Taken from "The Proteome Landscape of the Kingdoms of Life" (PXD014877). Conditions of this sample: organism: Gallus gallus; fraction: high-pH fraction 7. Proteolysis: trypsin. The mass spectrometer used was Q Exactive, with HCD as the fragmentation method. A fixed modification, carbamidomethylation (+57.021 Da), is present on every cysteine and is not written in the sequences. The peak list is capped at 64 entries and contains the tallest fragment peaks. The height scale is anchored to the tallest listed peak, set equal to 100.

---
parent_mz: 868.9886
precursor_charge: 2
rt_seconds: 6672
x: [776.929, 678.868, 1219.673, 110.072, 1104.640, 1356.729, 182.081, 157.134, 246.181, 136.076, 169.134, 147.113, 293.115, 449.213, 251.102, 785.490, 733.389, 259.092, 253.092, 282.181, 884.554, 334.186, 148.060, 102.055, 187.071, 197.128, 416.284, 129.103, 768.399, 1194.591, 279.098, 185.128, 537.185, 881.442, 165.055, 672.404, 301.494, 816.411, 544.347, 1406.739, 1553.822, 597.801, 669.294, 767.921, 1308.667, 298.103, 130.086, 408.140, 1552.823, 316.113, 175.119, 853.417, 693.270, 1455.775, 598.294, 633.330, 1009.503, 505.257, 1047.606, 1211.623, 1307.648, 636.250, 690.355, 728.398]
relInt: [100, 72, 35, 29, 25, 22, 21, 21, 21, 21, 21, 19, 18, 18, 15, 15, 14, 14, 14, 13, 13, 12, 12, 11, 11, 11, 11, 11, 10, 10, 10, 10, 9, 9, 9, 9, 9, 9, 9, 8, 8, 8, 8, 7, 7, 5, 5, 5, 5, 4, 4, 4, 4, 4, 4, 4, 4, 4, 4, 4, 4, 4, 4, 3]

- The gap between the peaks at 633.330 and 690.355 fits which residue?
  The two peaks differ by 57.025; this matches glycine (G), residue mass 57.021.

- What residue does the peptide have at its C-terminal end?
  It is lysine (K).

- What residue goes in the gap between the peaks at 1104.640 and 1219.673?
  Gap of 115.033 observed, consistent with residue mass 115.027 for aspartate (D).

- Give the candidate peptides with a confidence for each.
  AIPVHDGYVLQQGIVK
Reliability: near certain

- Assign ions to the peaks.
  110.07 (Imm-H); 129.10 (y1-H2O); 130.09 (y1-NH3); 136.08 (Imm-Y); 147.11 (y1); 157.13 (a2); 169.13 (int. PV-CO); 185.13 (b2); 197.13 (int. PV); 246.18 (y2); 253.09 (int. HD); 282.18 (b3); 334.19 (int. PVH); 416.28 (y4); 449.21 (int. PVHD); 544.35 (y5); 633.33 (b6); 669.29 (int. PVHDGY); 672.40 (y6); 678.87 (y12++); 690.36 (b7); 728.40 (y13++); 767.92 (y14-H2O++); 768.40 (y14-NH3++); 776.93 (y14++); 785.49 (y7); 853.42 (b8); 884.55 (y8); 1047.61 (y9); 1104.64 (y10); 1219.67 (y11); 1356.73 (y12); 1455.78 (y13); 1552.82 (y14); 1553.82 (y14 M+1)

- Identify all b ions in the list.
  b2, b3, b6, b7 and b8.